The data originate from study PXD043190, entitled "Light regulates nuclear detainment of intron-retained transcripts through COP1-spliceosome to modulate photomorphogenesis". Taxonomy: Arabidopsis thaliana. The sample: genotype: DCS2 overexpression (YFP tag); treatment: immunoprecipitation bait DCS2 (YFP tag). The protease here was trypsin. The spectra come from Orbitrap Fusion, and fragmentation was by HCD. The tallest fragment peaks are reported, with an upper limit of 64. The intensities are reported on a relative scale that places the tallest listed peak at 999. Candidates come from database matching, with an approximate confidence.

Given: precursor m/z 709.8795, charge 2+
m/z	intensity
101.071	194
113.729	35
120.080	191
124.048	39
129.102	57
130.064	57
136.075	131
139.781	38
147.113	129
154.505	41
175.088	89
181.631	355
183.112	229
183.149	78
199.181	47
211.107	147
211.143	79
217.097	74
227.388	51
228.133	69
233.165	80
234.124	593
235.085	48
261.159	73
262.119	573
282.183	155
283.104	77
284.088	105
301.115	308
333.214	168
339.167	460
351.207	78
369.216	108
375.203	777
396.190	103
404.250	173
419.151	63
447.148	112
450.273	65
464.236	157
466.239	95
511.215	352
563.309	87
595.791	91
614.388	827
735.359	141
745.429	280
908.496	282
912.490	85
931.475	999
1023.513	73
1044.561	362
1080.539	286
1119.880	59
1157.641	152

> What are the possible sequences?
NFILPVGDVSETK (0.99)

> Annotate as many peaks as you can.
931.475 → y9
375.203 → b3
234.124 → a2
262.119 → b2
1044.561 → y10
120.080 → imm. F
464.236 → y4
1157.641 → y11
735.359 → y7
147.113 → y1
466.239 → y9++
563.309 → y5
233.165 → int. FI-CO
211.143 → int. LP
183.149 → int. LP-CO
261.159 → int. FI
129.102 → y1-H2O

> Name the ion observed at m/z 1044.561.
m/z 1044.561 is due to y10, that is, the last 10 residues (LPVGDVSETK), charge 1+.

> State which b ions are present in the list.
b2 and b3.

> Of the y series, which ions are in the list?
y1, y4, y5, y7, y9, y10 and y11.

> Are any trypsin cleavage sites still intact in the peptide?
The peptide contains none.